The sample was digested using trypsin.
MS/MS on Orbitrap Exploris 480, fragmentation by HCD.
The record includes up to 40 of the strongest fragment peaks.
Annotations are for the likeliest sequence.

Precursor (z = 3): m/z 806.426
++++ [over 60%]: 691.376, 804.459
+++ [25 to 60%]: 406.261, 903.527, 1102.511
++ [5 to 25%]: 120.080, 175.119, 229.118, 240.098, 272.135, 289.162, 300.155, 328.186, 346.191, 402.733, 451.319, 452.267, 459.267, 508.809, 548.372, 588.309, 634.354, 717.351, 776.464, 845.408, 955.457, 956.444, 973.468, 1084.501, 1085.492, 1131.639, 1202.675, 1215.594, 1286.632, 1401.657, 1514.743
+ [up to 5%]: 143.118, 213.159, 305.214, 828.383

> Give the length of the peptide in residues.
The peptide is 19 residues long.

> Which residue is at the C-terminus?
Arginine (R)

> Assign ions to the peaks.
y1 +R 175.119
y2 +N 289.162
y4 +GI 459.267
y5 +E 588.309
y6 +E 717.351
y7 +Q 845.408
y8 +Q 973.468
y9 +E 1102.511
y10 +L 1215.594
y11 +A 1286.632
y12 +D 1401.657
y13 +L 1514.743
b1 +(+304.21)-T 406.261
b3 +PM 634.354
b4 +G 691.376
b5 +I 804.459
b6 +V 903.527
b8 +LD 1131.639
b9 +A 1202.675
y2-NH3 272.135
y7-NH3 828.383
y8-H2O 955.457
y8-NH3 956.444
y9-H2O 1084.501
y9-NH3 1085.492
a5 776.464
int(IV) 213.159
int(LD) 229.118
int(LDA) 300.155
int(VLD) 328.186
cleaved tag 305.214

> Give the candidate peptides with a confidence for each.
(+304.21)-TPMGIVLDALEQQEEGINR
Confidence: almost certain, 99%